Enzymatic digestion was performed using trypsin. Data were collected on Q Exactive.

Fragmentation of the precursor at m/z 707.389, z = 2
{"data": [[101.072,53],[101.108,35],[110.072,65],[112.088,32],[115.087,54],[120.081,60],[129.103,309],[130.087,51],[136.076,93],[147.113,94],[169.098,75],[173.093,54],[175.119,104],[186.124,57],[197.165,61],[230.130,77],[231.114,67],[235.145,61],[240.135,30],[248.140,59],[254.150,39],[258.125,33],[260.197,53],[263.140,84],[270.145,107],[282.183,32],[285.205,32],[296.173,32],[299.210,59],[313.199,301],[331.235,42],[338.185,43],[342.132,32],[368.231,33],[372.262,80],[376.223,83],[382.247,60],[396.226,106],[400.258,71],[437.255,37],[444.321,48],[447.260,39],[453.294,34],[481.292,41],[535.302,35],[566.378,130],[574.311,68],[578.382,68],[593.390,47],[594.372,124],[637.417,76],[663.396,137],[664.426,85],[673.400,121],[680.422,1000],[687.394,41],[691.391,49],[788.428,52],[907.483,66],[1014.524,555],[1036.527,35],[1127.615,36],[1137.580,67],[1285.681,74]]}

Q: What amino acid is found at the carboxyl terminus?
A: Residue: arginine (R).

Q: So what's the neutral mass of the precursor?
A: Mass (neutral) 1412.763 Da, computed as (m/z − 1.00728) × 2.

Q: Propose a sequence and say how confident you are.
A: KGTLPEDIISQGR
Assignment confidence: 99%

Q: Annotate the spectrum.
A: 101.072 is Imm-Q | 101.108 is a1+ | 112.088 is Imm-R-NH3 | 169.098 is b2-NH3+ | 175.119 is y1+ | 186.124 is b2+ | 270.145 is b3-NH3+ | 342.132 is internal-PED | 372.262 is a4+ | 382.247 is b4-H2O+ | 400.258 is b4+ | 673.400 is y6+ | 788.428 is y7+ | 1014.524 is y9+ | 1127.615 is y10+ | 1285.681 is y12+